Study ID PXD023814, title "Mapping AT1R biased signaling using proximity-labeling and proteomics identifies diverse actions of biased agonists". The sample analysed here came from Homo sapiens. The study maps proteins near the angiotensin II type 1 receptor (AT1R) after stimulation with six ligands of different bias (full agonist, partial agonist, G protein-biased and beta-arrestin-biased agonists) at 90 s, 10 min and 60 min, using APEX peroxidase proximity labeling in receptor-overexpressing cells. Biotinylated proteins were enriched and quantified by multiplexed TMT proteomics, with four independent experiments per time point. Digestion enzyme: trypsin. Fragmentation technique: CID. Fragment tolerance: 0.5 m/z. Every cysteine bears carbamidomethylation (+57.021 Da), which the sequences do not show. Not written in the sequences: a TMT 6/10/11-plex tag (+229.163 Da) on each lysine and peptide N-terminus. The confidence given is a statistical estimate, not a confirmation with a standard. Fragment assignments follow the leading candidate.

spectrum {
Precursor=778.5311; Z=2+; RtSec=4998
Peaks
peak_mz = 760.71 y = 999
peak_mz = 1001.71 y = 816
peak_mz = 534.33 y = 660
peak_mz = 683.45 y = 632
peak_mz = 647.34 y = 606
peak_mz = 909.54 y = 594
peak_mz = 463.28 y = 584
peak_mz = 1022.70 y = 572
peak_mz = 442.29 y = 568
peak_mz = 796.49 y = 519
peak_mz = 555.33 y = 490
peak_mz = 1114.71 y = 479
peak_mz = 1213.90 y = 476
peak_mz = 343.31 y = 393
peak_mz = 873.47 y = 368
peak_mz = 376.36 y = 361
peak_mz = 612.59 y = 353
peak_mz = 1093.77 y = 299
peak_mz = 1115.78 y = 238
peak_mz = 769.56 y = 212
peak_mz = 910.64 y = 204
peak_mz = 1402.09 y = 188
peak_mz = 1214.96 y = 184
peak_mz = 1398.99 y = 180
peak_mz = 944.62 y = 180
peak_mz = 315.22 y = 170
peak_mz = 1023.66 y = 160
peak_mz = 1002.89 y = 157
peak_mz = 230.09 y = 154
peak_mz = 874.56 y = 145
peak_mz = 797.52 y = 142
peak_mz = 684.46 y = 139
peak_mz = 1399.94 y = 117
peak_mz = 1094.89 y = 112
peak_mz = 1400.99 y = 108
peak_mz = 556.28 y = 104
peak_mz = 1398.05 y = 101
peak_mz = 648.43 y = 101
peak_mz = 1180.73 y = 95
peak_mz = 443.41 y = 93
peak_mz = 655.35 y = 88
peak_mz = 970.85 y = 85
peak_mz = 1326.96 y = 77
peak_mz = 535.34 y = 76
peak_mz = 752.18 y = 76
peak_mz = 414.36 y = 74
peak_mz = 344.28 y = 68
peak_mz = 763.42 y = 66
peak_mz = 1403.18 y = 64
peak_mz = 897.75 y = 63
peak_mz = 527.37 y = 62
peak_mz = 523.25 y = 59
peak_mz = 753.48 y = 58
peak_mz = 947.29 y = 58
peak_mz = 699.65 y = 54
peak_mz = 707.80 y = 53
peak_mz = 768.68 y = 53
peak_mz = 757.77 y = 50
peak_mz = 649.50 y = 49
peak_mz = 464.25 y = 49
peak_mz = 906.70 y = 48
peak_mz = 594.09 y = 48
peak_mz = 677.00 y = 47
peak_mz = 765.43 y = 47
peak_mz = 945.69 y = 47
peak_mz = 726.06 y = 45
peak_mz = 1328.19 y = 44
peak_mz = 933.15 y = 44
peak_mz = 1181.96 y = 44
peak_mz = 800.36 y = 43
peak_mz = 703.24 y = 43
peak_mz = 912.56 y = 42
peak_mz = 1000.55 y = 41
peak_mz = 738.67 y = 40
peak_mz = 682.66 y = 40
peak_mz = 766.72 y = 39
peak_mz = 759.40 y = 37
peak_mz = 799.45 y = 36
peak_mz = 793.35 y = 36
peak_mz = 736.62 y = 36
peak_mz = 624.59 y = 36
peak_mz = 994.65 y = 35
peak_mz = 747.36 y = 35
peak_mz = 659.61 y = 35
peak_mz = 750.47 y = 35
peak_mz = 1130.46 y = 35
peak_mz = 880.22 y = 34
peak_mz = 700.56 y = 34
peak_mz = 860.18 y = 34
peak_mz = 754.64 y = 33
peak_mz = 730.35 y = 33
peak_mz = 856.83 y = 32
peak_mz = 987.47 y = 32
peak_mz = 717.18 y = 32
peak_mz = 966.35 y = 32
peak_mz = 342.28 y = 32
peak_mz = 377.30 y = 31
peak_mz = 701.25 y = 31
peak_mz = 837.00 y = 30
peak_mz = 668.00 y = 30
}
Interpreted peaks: 376.36 y1 +K | 463.28 y2 +S | 534.33 y3 +A | 647.34 y4 +L | 760.71 y5 +L | 873.47 y6 +I | 944.62 y7 +A | 1001.71 y8 +G | 1114.71 y9 +L | 1213.90 y10 +V | 343.31 b1 +I | 442.29 b2 +V | 555.33 b3 +L | 612.59 b4 +G | 683.45 b5 +A | 796.49 b6 +I | 909.54 b7 +L | 1022.70 b8 +L | 1093.77 b9 +A | 1180.73 b10 +S | 315.22 a1 | 414.36 a2 | 527.37 a3 | 769.56 prec-H2O^2+ | 377.30 y1 13C | 443.41 b2 13C | 464.25 y2 13C | 535.34 y3 13C | 556.28 b3 13C | 648.43 y4 13C | 684.46 b5 13C | 797.52 b6 13C | 874.56 y6 13C | 910.64 b7 13C | 945.69 y7 13C | 1002.89 y8 13C | 1023.66 b8 13C | 1094.89 b9 13C | 1115.78 y9 13C | 1214.96 y10 13C
Top hit: IVLGAILLASK
Reliability: 99%
Competing matches: none in contention
Modified residues: only the fixed ones
Elemental formula: C68[13C]8H136N14[15N]2O17
Calculated monoisotopic mass: 1555.0478 Da
Precursor mass error: -0.1 ppm
Explained intensity: 79%
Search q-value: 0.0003
Precursor neutral mass: 1555.048 Da
Residues the ladder does not order: none